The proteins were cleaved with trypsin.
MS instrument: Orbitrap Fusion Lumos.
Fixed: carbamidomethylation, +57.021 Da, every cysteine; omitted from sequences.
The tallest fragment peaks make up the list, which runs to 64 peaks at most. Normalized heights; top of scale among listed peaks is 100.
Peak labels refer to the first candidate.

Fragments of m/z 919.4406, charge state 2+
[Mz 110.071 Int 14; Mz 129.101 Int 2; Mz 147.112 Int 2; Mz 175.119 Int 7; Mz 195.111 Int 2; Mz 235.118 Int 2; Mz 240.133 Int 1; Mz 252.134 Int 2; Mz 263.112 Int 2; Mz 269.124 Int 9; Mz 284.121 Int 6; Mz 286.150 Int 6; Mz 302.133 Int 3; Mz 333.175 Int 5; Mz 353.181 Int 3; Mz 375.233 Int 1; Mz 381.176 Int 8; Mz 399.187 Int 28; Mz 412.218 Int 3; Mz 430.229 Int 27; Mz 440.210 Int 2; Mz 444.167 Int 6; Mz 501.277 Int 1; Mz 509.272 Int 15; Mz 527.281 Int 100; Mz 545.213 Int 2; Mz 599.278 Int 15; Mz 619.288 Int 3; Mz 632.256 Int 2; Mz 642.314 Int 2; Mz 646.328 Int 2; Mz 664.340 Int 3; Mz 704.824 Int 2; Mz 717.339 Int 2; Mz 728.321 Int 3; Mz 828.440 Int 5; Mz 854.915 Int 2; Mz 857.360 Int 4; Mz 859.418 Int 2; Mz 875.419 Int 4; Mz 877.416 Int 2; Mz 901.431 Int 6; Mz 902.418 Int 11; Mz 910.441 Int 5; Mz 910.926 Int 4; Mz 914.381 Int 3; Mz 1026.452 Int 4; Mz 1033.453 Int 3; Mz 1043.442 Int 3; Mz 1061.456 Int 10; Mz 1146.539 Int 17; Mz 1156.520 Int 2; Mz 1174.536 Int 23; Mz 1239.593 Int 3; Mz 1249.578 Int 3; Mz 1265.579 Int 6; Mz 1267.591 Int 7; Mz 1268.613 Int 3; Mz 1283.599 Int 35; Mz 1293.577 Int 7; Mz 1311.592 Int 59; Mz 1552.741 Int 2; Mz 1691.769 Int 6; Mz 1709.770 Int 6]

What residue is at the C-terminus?
K (lysine).

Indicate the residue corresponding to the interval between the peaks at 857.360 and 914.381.
The spacing of 57.021 matches glycine (G), whose residue mass is 57.021.

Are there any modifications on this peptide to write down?
Modifications to report: none.

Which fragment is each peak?
147.11 → y1
333.18 → y3
430.23 → y4
527.28 → y5
664.34 → y6
1239.59 → y11
1552.74 → y14
854.92 → y15(2+)
286.15 → b2
599.28 → b5
728.32 → b6
857.36 → b7
914.38 → b8
1061.46 → b9
1174.54 → b10
1311.59 → b11
704.82 → b12(2+)
1691.77 → b15
129.10 → y1-H2O
412.22 → y4-H2O
509.27 → y5-H2O
646.33 → y6-H2O
269.12 → b2-NH3
1043.44 → b9-H2O
1156.52 → b10-H2O
1293.58 → b11-H2O
1033.45 → a9
1146.54 → a10
1283.60 → a11
910.44 → parent-H2O(2+)
910.93 → parent-NH3(2+)
195.11 → internal PP
235.12 → internal HP
252.13 → internal PPG
284.12 → internal PGE
381.18 → internal PPGE
110.07 → imm. H

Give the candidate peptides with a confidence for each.
ERPTDEEGFLHPPGEK 99%